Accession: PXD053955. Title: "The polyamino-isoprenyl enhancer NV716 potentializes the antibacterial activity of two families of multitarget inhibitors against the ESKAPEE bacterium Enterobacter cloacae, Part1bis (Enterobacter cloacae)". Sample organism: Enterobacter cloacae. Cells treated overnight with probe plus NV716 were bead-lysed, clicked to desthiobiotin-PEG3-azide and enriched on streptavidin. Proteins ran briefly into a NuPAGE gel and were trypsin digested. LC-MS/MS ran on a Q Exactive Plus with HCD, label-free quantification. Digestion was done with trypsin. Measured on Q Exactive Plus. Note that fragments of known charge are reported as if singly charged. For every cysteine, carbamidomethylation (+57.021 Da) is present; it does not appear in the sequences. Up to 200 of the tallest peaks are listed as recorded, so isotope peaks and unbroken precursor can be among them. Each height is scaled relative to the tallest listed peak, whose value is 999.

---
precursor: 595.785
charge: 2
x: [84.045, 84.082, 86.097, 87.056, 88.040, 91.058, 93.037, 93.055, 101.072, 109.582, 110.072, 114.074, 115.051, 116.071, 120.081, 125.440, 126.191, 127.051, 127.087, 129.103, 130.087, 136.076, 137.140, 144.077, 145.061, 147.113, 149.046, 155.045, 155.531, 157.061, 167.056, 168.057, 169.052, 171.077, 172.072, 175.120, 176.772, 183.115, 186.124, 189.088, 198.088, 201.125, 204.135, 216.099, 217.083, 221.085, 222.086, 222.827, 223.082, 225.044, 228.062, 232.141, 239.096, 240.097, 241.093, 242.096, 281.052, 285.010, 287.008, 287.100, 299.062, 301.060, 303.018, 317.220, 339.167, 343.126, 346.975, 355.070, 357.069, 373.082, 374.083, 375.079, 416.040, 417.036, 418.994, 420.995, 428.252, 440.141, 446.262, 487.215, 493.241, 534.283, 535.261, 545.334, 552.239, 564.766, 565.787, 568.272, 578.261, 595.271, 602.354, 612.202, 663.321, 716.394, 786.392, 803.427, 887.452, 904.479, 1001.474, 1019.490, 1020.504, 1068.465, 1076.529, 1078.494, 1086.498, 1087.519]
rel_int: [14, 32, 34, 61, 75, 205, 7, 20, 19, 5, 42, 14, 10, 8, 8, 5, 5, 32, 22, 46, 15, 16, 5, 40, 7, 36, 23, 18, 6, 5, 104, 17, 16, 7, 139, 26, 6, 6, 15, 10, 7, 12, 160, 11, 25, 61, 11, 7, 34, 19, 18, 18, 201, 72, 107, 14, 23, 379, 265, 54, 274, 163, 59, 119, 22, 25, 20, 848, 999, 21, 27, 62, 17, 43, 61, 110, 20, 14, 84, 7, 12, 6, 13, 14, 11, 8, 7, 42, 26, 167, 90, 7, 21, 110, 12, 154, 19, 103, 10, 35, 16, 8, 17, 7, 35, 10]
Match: NGDTSNGVELGK
How sure: 0.99
Modified residues: none
Chemical formula: C47H79N15O21
Matched intensity: 22%
Bond coverage: 11 of 11
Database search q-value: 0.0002
From protein: ATP-dependent Clp protease ATP-binding subunit ClpX (clpX, A0A7H8UL20)
Location: 101-112
Measured neutral mass: 1189.555 Da
Order not shown by the fragments: none
Peak annotations: 84.05: imm E-H2O, 84.08: imm K-NH3, 86.10: imm L/I, 87.06: a1+, 88.04: imm D, 129.10: y1-H2O+, 130.09: y1-NH3+, 144.08: a2+, 147.11: y1+, 155.05: b2-NH3+, 172.07: b2+, 186.12: y2-H2O+, 204.14: y2+, 287.10: b3+, 317.22: y3+, 428.25: y4-H2O+, 446.26: y4+, 545.33: y5+, 602.35: y6+, 716.39: y7+, 803.43: y8+, 887.45: y9-NH3+, 904.48: y9+, 1076.53: y11+